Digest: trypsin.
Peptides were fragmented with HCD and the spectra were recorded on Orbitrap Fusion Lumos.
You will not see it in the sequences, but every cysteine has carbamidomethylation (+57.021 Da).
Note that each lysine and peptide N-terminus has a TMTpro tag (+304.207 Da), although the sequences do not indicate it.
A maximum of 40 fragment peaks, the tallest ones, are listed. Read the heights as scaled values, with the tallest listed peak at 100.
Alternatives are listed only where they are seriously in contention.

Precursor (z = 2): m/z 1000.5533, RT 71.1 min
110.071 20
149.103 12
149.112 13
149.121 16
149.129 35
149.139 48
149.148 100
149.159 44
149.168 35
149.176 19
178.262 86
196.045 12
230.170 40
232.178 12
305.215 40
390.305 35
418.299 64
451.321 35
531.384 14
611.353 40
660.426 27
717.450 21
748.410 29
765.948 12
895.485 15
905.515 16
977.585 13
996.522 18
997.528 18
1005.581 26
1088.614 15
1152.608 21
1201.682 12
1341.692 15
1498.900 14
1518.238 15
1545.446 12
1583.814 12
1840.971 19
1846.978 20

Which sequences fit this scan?
ILEGMGVTFHCK 99%

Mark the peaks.
451.32 [y1], 611.35 [y2], 748.41 [y3], 895.49 [y4], 996.52 [y5], 1152.61 [y7], 418.30 [b1], 531.38 [b2], 660.43 [b3], 717.45 [b4], 905.52 [b6], 390.31 [a1], 110.07 [Imm-H], 305.22 [cleaved tag], 997.53 [y5 iso1]

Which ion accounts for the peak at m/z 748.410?
m/z 748.410 is assigned as y3, that is, the last 3 residues (HCK), charge 1+.